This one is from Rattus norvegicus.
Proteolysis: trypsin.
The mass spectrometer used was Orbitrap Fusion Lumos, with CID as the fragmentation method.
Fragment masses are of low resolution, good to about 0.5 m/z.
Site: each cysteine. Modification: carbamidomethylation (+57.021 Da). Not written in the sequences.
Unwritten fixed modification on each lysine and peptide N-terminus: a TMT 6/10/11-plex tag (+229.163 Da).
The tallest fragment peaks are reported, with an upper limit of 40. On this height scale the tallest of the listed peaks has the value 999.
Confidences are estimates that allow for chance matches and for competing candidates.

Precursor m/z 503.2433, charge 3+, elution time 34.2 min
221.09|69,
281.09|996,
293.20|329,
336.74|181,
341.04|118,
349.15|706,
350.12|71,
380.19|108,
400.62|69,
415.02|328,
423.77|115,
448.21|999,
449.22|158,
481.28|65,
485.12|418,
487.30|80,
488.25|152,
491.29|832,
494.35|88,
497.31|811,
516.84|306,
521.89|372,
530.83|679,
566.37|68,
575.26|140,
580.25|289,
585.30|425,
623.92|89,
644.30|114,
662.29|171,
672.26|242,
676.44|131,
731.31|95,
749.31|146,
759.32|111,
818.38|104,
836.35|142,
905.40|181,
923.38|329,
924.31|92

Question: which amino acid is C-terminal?
R (arginine).

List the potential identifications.
EESSSSSHVSSR (0.99)

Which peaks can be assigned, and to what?
293.20 -> y5 2+, 336.74 -> y6 2+, 341.04 -> y10 3+, 349.15 -> y3, 350.12 -> y3 13C, 380.19 -> y7 2+, 423.77 -> y8 2+, 448.21 -> y4, 449.22 -> y4 13C, 488.25 -> b2, 497.31 -> parent-H2O 3+, 521.89 -> b8-H2O 2+, 530.83 -> b8 2+, 566.37 -> y11-H2O 2+, 575.26 -> b3 or y11 2+, 580.25 -> b9 2+, 585.30 -> y5, 623.92 -> b10 2+, 644.30 -> b4-H2O, 662.29 -> b4, 672.26 -> y6, 731.31 -> b5-H2O, 749.31 -> b5, 759.32 -> y7, 818.38 -> b6-H2O, 836.35 -> b6, 905.40 -> b7-H2O, 923.38 -> b7, 924.31 -> b7 13C

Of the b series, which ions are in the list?
b2, b4, b5, b6, b7, b8, b9 and b10.

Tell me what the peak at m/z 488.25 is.
The ion b2 gives the peak at m/z 488.25; it corresponds to the first 2 residues (EE), charge 1+.

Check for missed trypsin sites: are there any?
No site was missed.

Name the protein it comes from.
Transcription elongation factor A protein 1 (Tcea1, Q4KLL0), residues 105 to 116.